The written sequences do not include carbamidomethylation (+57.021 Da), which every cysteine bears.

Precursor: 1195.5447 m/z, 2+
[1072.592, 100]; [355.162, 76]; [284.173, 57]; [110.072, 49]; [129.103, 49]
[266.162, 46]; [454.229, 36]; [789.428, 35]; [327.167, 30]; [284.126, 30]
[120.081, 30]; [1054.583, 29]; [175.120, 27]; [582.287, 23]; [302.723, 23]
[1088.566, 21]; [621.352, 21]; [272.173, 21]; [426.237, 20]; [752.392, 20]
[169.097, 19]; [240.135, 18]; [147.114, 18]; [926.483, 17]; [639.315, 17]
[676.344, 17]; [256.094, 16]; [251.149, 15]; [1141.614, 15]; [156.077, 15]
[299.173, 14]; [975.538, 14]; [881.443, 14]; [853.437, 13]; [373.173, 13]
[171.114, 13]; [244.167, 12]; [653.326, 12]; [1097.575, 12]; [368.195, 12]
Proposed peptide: VDS[Phospho]AVQGLEATS[Phospho]PPKESHIHK
Confidence in the match: fairly confident, 85%
Also possible: VDSAVQGLEAT[Phospho]S[Phospho]PPKESHIHK (doubtful, 10%)
The peaks do not settle the modification site.
PTMs: phosphorylation on S3 and phosphorylation on S12; Calculated monoisotopic mass: 2389.0716 Da; Precursor error: +1.3 ppm; Intensity explained: 65%; Backbone bonds with an ion: 5 of 20; Residues whose order the peaks leave open: V1-S12, P14-E16, S17-I19
Fragment matches for the first candidate:
mz,ion
110.072,imm(H)
129.103,y_1-H2O+
147.114,y_1+
171.114,internal AV
251.149,internal HI
266.162,y_2-H2O+
284.126,b_3-H3PO4+
284.173,y_2+
299.173,internal AVQ
355.162,b_4-H3PO4+
454.229,b_5-H3PO4+
582.287,b_6-H3PO4+
621.352,y_5+
639.315,b_7-H3PO4+
676.344,internal PPKESH
752.392,b_8-H3PO4+
881.443,b_9-H3PO4+
975.538,y_8+
1054.583,y_9-H2O+
1072.592,y_9+
1141.614,y_10-H3PO4+

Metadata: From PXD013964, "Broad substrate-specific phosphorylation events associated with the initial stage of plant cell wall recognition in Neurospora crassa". The sample material stems from Neurospora crassa. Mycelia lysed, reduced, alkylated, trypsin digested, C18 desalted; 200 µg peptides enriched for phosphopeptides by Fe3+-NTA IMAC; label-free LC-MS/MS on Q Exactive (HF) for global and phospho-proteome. Conditions of this sample: strain: FGSC 2489; genotype: wild type; medium: Vogel's salts, pre-grown on 2% sucrose; treatment: cellobiose; dose: 0.5%; time: 2 minute; extract: IMAC phosphopeptide enrichment.